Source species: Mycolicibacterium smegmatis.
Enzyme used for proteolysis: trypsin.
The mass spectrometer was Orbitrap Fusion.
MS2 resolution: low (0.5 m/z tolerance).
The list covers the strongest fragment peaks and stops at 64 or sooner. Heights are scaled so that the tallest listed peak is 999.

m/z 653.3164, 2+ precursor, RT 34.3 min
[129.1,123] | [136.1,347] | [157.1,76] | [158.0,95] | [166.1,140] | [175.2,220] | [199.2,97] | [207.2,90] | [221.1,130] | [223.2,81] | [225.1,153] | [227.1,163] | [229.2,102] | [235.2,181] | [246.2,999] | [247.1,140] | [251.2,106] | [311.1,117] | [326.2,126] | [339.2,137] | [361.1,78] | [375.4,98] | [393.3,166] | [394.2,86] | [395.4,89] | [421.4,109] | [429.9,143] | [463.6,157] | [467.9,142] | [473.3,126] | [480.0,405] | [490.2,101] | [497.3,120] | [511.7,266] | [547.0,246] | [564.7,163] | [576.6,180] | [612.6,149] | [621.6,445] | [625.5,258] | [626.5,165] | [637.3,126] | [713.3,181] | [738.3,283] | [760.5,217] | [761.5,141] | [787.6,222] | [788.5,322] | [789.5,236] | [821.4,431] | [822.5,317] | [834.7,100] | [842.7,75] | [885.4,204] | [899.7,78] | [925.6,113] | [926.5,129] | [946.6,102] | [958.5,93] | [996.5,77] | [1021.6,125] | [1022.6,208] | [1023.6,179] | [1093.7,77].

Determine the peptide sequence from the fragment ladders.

The precursor, m/z 653.3164 with charge state 2+, has neutral mass 1304.618 Da.

Start at 19.018 (water plus a proton) and follow the y series from the C-terminus:
y1 175.2: +156.2 = R
y2 246.2: +71.0 = A
y3 361.1: +114.9 = D
y4 490.2: +129.1 = E
y5 637.3: +147.1 = F
y6 738.3: +101.0 = T
y7 885.4: +147.1 = tentatively F, or M(+15.99)
y8 1022.6: +137.2 = H
Delta mass, final y ion to intact peptide (MH+): 283.0 = a gap that may be P + W (this step gives no order)

These singly charged ions give only part of the sequence: <gap 283.0>H<gap 147.1>TFEDAR.

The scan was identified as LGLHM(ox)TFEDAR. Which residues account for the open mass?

LGL accounts for the 283.0 gap (calc. 283.190).
M(ox) accounts for the 147.1 gap (calc. 147.035).
Its calculated mass is 1304.618 Da, and the precursor gives 1304.618.

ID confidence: very high
Peak labels: 175.2 [y1], 246.2 [y2], 361.1 [y3], 490.2 [y4], 637.3 [y5], 738.3 [y6], 885.4 [y7], 1022.6 [y8], 421.4 [b4], 157.1 [y1-H2O], 229.2 [y2-NH3], 393.3 [a4], 473.3 [y4-NH3 or b8++]